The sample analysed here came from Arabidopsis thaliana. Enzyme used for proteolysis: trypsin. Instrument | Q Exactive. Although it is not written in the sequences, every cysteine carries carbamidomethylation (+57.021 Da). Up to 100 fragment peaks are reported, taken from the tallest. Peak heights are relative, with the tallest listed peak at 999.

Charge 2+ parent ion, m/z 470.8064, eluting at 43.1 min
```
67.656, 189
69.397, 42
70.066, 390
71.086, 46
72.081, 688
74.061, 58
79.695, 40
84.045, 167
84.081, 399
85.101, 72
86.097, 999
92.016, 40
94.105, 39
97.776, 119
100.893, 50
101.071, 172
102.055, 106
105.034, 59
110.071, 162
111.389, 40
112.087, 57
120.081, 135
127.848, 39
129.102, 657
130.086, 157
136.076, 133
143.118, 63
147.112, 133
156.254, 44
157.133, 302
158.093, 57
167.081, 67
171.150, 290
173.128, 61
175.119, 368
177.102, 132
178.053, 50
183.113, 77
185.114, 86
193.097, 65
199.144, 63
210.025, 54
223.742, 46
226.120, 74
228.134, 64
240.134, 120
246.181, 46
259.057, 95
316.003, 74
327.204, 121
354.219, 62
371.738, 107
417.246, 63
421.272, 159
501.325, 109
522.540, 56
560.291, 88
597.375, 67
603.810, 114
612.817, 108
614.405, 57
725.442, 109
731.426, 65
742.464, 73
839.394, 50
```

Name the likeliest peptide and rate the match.
1. VVQILGRR 0.95

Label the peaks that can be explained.
175.119 = y1 | 501.325 = y4 | 614.405 = y5 | 742.464 = y6 | 371.738 = y6(2+) | 421.272 = y7(2+) | 199.144 = b2 | 327.204 = b3 | 158.093 = y1-NH3 | 725.442 = y6-NH3 | 171.150 = a2 | 72.081 = immonium V | 84.045 = immonium Q-NH3 | 86.097 = immonium L/I | 101.071 = immonium Q | 112.087 = immonium R-NH3